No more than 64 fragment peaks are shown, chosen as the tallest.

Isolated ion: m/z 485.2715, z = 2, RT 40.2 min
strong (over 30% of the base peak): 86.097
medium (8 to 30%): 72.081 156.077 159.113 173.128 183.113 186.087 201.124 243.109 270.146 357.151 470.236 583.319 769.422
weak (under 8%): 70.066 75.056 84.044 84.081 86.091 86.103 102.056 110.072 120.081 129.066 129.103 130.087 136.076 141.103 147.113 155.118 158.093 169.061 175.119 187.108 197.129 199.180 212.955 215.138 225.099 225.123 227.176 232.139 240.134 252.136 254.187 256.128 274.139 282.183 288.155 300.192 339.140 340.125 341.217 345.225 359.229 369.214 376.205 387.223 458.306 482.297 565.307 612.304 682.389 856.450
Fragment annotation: 156.077 = y1 +H, 243.109 = y2 +S, 357.151 = y3 +N, 470.236 = y4 +L, 583.319 = y5 +L, 682.389 = y6 +V, 769.422 = y7 +S, 856.450 = y8 +S, 201.124 = b2 +LS, 288.155 = b3 +S, 387.223 = b4 +V, 225.099 = y2-H2O, 339.140 = y3-H2O, 340.125 = y3-NH3, 565.307 = y5-H2O, 376.205 = y7-H2O++, 183.113 = b2-H2O, 270.146 = b3-H2O, 369.214 = b4-H2O, 482.297 = b5-H2O, 173.128 = a2, 359.229 = a4, 159.113 = int SV-CO, 187.108 = int SV, 199.180 = int LL-CO, 227.176 = int LL, 256.128 = int SSV-H2O, 274.139 = int SSV, 282.183 = int SVL-H2O, 300.192 = int SVL, 341.217 = int LLN, 72.081 = immonium V, 86.097 = immonium L/I, 110.072 = immonium H
Sequence: LSSVLLNSH
Certainty: 99%
Next best: none
Monoisotopic mass: 968.5291 Da; Precursor error: -0.7 ppm; Share of listed intensity explained: 76%; Backbone bonds with an ion: 8 of 8; Protein match: N-acyl-aliphatic-L-amino acid amidohydrolase (ACY1, F6REA4); Protein's organism: Bos taurus; Peptide ends: one end was not made by the enzyme

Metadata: The sample is from Bos taurus. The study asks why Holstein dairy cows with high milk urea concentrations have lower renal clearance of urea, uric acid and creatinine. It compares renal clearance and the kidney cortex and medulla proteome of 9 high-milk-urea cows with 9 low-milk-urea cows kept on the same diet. Sample details: strain: German Holstein; material: kidney cortex and medulla; medium: total mixed ration, 15% crude protein. The protease here was trypsin. MS instrument: Q Exactive HF.